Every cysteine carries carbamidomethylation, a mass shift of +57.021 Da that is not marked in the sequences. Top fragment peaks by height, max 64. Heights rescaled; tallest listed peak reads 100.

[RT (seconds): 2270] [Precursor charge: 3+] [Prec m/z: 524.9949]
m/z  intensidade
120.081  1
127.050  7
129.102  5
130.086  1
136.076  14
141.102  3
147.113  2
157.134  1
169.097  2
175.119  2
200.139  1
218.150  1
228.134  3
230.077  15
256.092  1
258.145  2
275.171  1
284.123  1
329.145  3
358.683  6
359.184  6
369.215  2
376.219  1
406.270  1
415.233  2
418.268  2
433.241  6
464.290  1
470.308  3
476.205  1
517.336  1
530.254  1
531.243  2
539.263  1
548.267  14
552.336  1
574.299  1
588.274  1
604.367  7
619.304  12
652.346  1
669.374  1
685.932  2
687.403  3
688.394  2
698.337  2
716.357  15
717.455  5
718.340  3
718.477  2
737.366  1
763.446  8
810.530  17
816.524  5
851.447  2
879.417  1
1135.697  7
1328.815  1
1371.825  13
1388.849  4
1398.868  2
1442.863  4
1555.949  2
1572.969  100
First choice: IAPRPIDALRPVVR
Conf.: 90%
Precursor mass error: +0.3 ppm | Intensity explained: 48% | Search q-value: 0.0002 | Organism: Candida albicans | Residues whose order the peaks leave open: I1-A2, P3-R4, P5-D7, A8-R10, P11-V13
Peak assignments:
| m/z | ion |
|---|---|
| 1572.97 | precursor |
| 810.53 | y7 |
| 1371.83 | y12-NH3 |
| 763.45 | b7 |
| 1135.70 | y10 |
| 1388.85 | y12 |
| 1442.86 | y13-NH3 |
| 470.31 | y4 |
| 175.12 | y1 |
| 1398.87 | b13 |
| 157.13 | a2 |
| 552.34 | b10²⁺ |

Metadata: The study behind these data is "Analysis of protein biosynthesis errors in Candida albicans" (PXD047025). Species sampled: Candida albicans. Conditions of this sample: strain: T0; genotype: wild type; material: cells; medium: YPD; time: exponential phase (OD 1.0-1.5). Proteolytic enzyme: trypsin. Instrument of acquisition: Q Exactive.